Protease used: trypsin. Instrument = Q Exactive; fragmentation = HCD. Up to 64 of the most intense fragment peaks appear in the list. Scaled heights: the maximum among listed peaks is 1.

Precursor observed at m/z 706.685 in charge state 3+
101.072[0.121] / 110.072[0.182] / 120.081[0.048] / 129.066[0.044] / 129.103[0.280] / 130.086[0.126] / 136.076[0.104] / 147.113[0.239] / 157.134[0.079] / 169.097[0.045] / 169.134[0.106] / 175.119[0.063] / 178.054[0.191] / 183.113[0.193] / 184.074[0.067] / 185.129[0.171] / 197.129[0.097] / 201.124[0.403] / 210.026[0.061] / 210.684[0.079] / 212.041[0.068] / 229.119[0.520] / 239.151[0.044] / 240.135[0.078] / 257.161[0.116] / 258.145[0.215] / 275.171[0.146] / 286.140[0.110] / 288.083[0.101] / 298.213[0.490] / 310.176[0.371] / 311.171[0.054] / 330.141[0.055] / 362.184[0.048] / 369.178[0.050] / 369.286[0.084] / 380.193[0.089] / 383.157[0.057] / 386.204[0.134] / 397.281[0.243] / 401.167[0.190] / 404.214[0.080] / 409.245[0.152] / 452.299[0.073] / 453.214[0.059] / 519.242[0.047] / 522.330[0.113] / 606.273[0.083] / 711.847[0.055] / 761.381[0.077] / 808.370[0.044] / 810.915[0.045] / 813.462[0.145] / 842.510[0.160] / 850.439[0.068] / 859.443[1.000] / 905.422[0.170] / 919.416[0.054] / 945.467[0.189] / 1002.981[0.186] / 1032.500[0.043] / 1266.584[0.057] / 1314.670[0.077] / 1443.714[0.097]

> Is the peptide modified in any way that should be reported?
No, none to report.

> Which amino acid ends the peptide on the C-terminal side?
Lysine, symbol K.

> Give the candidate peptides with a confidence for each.
IDGDPVVRPYTPTTSDEQK (prob. 99%)

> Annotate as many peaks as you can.
101.07 is immonium Q, 129.10 is y1-H2O, 130.09 is y1-NH3, 136.08 is immonium Y, 147.11 is y1, 169.13 is internal PV-CO, 197.13 is internal PV, 201.12 is a2, 229.12 is b2, 257.16 is y2-H2O, 258.15 is a3, 275.17 is y2, 286.14 is b3, 288.08 is internal DGD, 369.18 is internal GDPV, 383.16 is b4-H2O, 386.20 is y3-H2O, 401.17 is b4, 404.21 is y3, 452.30 is internal PVVR, 453.21 is y8++, 519.24 is y4, 606.27 is y5, 711.85 is y12++, 761.38 is y13++, 808.37 is y7, 810.92 is y14++, 850.44 is y15-H2O++, 859.44 is y15++, 905.42 is y8, 945.47 is y17++, 1002.98 is y18++, 1266.58 is y11

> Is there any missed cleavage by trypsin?
The peptide contains none.

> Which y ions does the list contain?
y1, y2, y3, y4, y5, y7, y8, y11, y12, y13, y14, y15, y17 and y18.

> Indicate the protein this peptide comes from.
cytochrome-b5 reductase (BOX15_Mlig009886g1, A0A267G7S3), residues 118 to 136; it is shared, with other genes numbering 2.